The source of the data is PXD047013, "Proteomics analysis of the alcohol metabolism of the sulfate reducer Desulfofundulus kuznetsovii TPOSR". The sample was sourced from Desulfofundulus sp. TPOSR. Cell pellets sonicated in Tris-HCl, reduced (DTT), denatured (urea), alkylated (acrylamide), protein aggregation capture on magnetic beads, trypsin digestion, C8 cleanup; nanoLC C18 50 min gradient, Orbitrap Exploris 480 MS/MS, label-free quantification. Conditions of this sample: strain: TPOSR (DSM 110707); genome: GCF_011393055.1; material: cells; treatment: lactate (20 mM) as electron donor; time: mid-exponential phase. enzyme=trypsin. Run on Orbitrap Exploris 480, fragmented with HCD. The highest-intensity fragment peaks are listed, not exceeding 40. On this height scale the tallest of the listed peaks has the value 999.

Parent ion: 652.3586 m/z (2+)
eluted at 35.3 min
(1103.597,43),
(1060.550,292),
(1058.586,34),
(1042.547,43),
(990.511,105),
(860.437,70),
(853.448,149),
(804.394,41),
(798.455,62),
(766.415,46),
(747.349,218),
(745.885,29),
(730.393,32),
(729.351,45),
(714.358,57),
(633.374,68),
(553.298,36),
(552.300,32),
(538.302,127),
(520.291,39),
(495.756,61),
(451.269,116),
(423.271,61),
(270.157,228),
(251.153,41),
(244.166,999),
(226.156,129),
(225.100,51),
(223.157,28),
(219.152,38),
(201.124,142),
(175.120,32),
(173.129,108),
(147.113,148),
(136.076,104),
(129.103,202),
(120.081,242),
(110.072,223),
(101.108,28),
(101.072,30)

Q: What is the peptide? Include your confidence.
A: {"SLLHSLFFDPK": 0.99}

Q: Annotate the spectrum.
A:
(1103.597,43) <y9>,
(1060.550,292) <b9>,
(1058.586,34) <?>,
(1042.547,43) <b9-H2O>,
(990.511,105) <y8>,
(860.437,70) <?>,
(853.448,149) <y7>,
(804.394,41) <?>,
(798.455,62) <b7>,
(766.415,46) <y6>,
(747.349,218) <?>,
(745.885,29) <?>,
(730.393,32) <?>,
(729.351,45) <?>,
(714.358,57) <?>,
(633.374,68) <b6-H2O>,
(553.298,36) <?>,
(552.300,32) <y9 2+>,
(538.302,127) <b5>,
(520.291,39) <b5-H2O>,
(495.756,61) <y8 2+>,
(451.269,116) <b4>,
(423.271,61) <a4>,
(270.157,228) <?>,
(251.153,41) <internal LH>,
(244.166,999) <y2>,
(226.156,129) <y2-H2O>,
(225.100,51) <internal HS>,
(223.157,28) <internal LH-CO>,
(219.152,38) <?>,
(201.124,142) <b2>,
(175.120,32) <?>,
(173.129,108) <a2>,
(147.113,148) <y1>,
(136.076,104) <?>,
(129.103,202) <y1-H2O>,
(120.081,242) <F immonium>,
(110.072,223) <H immonium>,
(101.108,28) <K immonium>,
(101.072,30) <?>

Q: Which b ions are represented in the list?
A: b2, b4, b5, b7 and b9.